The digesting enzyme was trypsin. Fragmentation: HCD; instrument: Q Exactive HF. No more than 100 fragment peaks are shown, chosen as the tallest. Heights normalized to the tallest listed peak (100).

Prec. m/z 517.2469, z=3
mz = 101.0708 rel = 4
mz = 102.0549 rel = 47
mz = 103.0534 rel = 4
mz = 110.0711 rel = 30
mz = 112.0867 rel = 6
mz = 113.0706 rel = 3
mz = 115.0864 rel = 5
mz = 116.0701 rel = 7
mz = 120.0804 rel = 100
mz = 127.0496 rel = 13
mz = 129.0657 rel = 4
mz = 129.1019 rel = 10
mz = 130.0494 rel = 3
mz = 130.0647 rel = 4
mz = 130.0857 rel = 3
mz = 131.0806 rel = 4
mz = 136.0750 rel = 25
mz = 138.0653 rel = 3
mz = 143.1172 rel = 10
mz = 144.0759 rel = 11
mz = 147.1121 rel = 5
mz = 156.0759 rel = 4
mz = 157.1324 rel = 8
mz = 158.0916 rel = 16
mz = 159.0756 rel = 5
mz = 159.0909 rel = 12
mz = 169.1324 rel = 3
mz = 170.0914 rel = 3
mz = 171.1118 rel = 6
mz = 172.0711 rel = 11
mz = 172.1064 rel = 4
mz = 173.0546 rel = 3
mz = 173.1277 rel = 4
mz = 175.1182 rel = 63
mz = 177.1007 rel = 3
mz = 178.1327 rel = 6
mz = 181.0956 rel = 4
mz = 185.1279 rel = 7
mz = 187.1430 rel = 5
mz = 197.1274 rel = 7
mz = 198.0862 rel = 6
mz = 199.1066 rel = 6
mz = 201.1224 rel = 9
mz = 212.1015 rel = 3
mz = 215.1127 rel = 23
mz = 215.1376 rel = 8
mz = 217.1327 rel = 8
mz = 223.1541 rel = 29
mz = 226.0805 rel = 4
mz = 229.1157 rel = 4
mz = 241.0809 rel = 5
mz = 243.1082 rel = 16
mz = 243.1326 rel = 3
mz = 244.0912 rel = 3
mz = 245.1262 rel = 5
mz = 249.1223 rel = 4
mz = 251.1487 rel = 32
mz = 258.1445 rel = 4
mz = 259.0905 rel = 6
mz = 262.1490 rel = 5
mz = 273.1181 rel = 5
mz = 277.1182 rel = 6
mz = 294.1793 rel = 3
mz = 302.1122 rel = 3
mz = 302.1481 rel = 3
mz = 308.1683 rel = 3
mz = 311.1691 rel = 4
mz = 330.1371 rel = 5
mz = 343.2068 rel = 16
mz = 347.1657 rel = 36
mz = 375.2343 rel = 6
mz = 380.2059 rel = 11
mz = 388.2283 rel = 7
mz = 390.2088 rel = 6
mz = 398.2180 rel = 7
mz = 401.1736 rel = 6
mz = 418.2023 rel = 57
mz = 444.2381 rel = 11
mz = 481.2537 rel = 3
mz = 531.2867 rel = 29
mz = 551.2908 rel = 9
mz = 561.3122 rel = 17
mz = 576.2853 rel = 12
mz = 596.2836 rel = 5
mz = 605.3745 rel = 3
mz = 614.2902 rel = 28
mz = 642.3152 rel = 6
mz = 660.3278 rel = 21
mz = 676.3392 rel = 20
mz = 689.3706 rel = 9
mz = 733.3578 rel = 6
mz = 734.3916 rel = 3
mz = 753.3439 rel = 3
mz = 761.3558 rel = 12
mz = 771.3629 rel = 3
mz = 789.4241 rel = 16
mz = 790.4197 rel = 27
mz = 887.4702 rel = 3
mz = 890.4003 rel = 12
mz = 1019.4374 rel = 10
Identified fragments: 175.1182 is y1 +R | 347.1657 is y3 +GD | 418.2023 is y4 +A | 531.2867 is y5 +L | 660.3278 is y6 +E | 251.1487 is b2 +HI | 398.2180 is b3 +F | 614.2902 is b5 +TD | 761.3558 is b6 +F | 890.4003 is b7 +E | 1019.4374 is b8 +E | 158.0916 is y1-NH3 | 273.1181 is y2-NH3 | 330.1371 is y3-NH3 | 401.1736 is y4-NH3 | 642.3152 is y6-H2O | 771.3629 is y7-H2O | 380.2059 is b3-H2O | 481.2537 is b4-H2O | 596.2836 is b5-H2O | 223.1541 is a2 | 733.3578 is a6 | 101.0708 is internal AG-CO | 129.0657 is internal AG | 157.1324 is internal LA-CO | 173.0546 is internal GD | 185.1279 is internal LA | 215.1376 is internal EL-CO | 241.0809 is internal EE-H2O | 243.1326 is internal EL | 244.0912 is internal AGD | 249.1223 is internal FT | 259.0905 is internal EE | 277.1182 is internal FE | 102.0549 is imm. E | 110.0711 is imm. H | 112.0867 is imm. R-NH3 | 120.0804 is imm. F
Proposed sequence: HIFTDFEELAGDR
Est. probability: 99%
Mods: none
Chemical formula: C69H100N18O23
Calculated mass: 1548.7209 Da
Precursor error: -1.3 ppm
Cleavages seen: 9 of 12
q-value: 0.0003
Measured neutral mass: 1548.719 Da